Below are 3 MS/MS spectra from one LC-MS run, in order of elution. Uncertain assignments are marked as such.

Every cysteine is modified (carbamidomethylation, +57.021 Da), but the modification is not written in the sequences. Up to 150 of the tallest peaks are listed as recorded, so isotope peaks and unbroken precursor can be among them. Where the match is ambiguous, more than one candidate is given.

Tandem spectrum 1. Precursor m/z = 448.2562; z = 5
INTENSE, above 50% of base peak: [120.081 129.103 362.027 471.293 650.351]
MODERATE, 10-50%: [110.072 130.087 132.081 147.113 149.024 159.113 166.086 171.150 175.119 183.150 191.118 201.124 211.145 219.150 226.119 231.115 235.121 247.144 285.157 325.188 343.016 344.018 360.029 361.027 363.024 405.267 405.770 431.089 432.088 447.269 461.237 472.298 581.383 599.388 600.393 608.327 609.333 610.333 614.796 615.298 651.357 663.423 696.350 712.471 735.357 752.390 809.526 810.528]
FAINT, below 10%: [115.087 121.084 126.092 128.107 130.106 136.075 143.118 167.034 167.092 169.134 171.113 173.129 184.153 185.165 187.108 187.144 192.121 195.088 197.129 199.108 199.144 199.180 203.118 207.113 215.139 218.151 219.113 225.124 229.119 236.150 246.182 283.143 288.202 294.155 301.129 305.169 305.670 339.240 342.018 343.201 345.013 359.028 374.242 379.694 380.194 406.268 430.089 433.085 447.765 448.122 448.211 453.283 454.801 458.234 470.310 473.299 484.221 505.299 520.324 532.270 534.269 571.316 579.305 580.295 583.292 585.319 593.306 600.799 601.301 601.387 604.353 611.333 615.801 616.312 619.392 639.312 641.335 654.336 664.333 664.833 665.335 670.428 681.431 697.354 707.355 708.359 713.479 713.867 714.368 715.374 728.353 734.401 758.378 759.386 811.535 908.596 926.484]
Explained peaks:
y1-H2O: 129.103
y4: 471.293
F immonium: 120.081
y7: 809.526
y5: 599.388
y7^2: 405.267
y4+i: 472.298
H immonium: 110.072
y1: 147.113
y7+i: 810.528
y7^2+i: 405.770
y1-NH3: 130.087
y6: 712.471
internal-PQV: 325.188
internal-PIKPQV: 663.423
y5+i: 600.393
y2: 246.182
y4-H2O: 453.283
y4^2: 236.150
internal-PIK: 339.240
y1-H2O+i: 130.106
y6+i: 713.479
internal-GHV: 294.155
F immonium+i: 121.084
y7^2+2i: 406.268
y8^2: 454.801
y8: 908.596
y7+2i: 811.535
y4+2i: 473.299
y3: 374.242
What it could be:
  (carb)-AFNKPHLANGHVVPIKPQVK (prob. 0.90)
Elemental formula: C103H165N31O25 | Theoretical neutral mass: 2236.2593 Da | Mass error: -6.5 ppm | Organism: Homo sapiens | Order not shown by the fragments: A1-V12

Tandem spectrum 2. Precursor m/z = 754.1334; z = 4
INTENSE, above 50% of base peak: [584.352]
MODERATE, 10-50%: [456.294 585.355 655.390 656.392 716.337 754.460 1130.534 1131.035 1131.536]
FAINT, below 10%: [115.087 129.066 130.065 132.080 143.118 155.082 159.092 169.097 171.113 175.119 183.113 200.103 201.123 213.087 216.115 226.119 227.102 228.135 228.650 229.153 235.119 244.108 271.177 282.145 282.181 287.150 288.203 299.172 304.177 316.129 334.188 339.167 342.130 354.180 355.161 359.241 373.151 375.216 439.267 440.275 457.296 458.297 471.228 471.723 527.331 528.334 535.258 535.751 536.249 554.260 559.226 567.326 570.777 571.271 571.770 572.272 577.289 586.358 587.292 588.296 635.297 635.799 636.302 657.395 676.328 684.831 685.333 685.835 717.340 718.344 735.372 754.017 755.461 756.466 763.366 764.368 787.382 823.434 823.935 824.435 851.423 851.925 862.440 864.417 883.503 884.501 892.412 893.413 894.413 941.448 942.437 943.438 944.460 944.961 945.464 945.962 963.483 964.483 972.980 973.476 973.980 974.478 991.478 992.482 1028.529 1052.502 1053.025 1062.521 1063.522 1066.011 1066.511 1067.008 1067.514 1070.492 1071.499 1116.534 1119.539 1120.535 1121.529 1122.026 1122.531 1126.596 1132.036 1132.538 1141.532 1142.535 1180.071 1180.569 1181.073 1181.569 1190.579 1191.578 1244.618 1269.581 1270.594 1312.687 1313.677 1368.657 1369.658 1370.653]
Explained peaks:
y6: 584.352
y7: 655.390
y4: 456.294
b19^2+i: 1131.035
y6+i: 585.355
b19^2: 1130.534
b19^2+2i: 1131.536
y7+i: 656.392
b6: 716.337
y5: 527.331
y4+i: 457.296
b19^2+3i: 1132.036
b18^2+i: 1066.511
b5: 587.292
b18^2: 1066.011
b17^2+i: 973.476
y6+2i: 586.358
b12^2: 684.831
b6+i: 717.340
b17^2: 972.980
b18^2+2i: 1067.008
W immonium: 159.092
b20^2+i: 1180.569
y1: 175.119
b16^2+i: 944.961
b12^2+i: 685.333
y4-NH3: 439.267
b10^2: 571.271
b11^2: 635.297
b16^2: 944.460
b12: 1368.657
y4^2: 228.650
b20^2: 1180.071
y9: 883.503
b17^2+2i: 973.980
internal-PHVWGW: 763.366
y7+2i: 657.395
b20^2+2i: 1181.073
y5+i: 528.334
b9^2: 535.751
internal-EPQ: 355.161
internal-WG: 244.108
b16^2+2i: 945.464
b2: 304.177
b10^2+i: 571.770
b12+i: 1369.658
internal-PH: 235.119
internal-VA: 171.113
internal-AQ: 200.103
internal-PQ: 226.119
b5+i: 588.296
y15^2: 823.434
b18^2+3i: 1067.514
internal-VA-CO: 143.118
b15^2+i: 851.925
b15^2: 851.423
internal-EP: 227.102
b11^2+i: 635.799
y3: 359.241
b9: 1070.492
y2-NH3: 271.177
internal-QV: 228.135
b12^2+2i: 685.835
b17^2+3i: 974.478
b9^2+i: 536.249
internal-GWE: 373.151
b8^2: 471.228
b8: 941.448
b11: 1269.581
internal-AQV: 299.172
internal-PHVWGW+i: 764.368
b20^2+3i: 1181.569
internal-AP: 169.097
y15^2+i: 823.935
b6+2i: 718.344
b10: 1141.532
y9+i: 884.501
internal-AG: 129.066
b3: 375.216
b2-NH3: 287.150
y4+2i: 458.297
b11+i: 1270.594
internal-WE: 316.129
b12+2i: 1370.653
y6-NH3: 567.326
internal-PHVWG: 577.289
internal-PDE: 342.130
internal-VPH: 334.188
y12: 1312.687
y4^2+i: 229.153
internal-PQQ(deam)AQ: 554.260
y2: 288.203
y15^2+2i: 824.435
b10+i: 1142.535
b16^2+3i: 945.962
internal-WG-CO: 216.115
internal-PAL: 282.181
b9+i: 1071.499
y11: 1126.596
b10^2+2i: 572.272
b11^2+2i: 636.302
internal-PD: 213.087
y19-NH3^2: 1028.529
What it could be:
  FRAPDEPQQ(deam)AQVPHVWGWEVAGAPALR (prob. 0.70)
  FRAPDEPQ(deam)QAQVPHVWGWEVAGAPALR (prob. 0.25)
Too few site-determining ions to place the modification firmly.
Organism: Homo sapiens

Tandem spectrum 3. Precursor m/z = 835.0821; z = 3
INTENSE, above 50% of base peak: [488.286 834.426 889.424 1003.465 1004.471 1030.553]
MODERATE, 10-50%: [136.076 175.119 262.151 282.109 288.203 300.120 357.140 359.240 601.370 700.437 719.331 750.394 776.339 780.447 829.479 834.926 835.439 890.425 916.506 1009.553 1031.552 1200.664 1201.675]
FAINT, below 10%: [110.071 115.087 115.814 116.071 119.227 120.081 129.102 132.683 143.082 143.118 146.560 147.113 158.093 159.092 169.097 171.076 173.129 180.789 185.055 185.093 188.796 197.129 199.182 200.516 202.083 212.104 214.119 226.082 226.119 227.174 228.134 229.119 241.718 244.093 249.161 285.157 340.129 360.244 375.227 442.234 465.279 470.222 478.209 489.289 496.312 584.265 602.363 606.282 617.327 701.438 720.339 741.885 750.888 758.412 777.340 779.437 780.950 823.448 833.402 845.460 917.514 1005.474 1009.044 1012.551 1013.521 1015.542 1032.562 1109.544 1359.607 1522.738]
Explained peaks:
y9: 1030.553
y4: 488.286
y1: 175.119
y5: 601.370
y9+i: 1031.552
y3: 359.240
Y immonium: 136.076
y6: 700.437
y8: 916.506
internal-PSDG: 357.140
y2: 288.203
y7: 829.479
y14^2: 750.394
b2: 300.120
y11: 1200.664
y11+i: 1201.675
b2-H2O: 282.109
internal-PSDGIN: 584.265
y6+i: 701.438
y8+i: 917.514
y9+2i: 1032.562
y9-NH3: 1013.521
W immonium: 159.092
y4+i: 489.289
internal-PSDGI: 470.222
y9-H2O: 1012.551
y3+i: 360.244
y14-NH3^2: 741.885
internal-NP: 212.104
internal-PS: 185.093
internal-QWY: 478.209
internal-GIN: 285.157
internal-NS: 202.083
internal-IN: 228.134
internal-EV: 229.119
y1-NH3: 158.093
What it could be:
  (ac)-EQWYAGINPSDGINSEVLEAIR (prob. 0.90)
Elemental formula: C110H167N29O38 | Theoretical neutral mass: 2502.2027 Da | Mass error: +8.7 ppm | Organism: Homo sapiens | Order not shown by the fragments: E1-Q2, W3-N8, P9-D11, G12-I13

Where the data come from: Biological source: Homo sapiens. enzyme=trypsin. Fragment ions were generated by HCD.